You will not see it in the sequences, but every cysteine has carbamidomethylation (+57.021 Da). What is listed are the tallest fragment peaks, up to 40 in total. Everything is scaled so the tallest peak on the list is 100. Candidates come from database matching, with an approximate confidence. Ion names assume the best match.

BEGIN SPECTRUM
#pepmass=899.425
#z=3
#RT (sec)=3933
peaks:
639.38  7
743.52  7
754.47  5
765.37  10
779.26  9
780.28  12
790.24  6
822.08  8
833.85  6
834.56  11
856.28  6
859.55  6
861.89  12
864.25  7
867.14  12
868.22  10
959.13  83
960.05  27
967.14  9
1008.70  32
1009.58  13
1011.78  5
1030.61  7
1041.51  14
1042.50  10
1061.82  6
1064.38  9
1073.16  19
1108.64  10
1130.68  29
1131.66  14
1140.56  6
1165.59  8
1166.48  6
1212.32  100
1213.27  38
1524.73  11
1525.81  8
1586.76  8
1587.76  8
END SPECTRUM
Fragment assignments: 639.38 is y5+; 754.47 is y6+; 780.28 is b6+; 833.85 is y14++; 861.89 is y21+++; 867.14 is y7+; 959.13 is y16++; 1008.70 is y17++; 1030.61 is b8+; 1073.16 is y18++; 1108.64 is y9+; 1130.68 is y19++; 1212.32 is y20++
Suggested sequence: LCYDEVYSGCLEVLKLDEFTSR - 0.90
PTMs: only the fixed ones | Matched intensity: 54% | Cleavages seen: 11 of 21 | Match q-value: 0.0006 | Protein match: Flagellar calcium-binding protein (TCDM_08082, V5D941) | Species: Trypanosoma cruzi | Order not shown by the fragments: Y7-S8, G9-V13, L14-K15, E18-R22

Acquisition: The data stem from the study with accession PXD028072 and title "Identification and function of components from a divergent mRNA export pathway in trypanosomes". The biological source of the sample is Trypanosoma cruzi Dm28c. Sample details: strain: Dm28c; genotype: wild type. enzyme=trypsin. Analysis was carried out on LTQ Orbitrap XL ETD. Expect fragment mass errors of up to 0.5 m/z.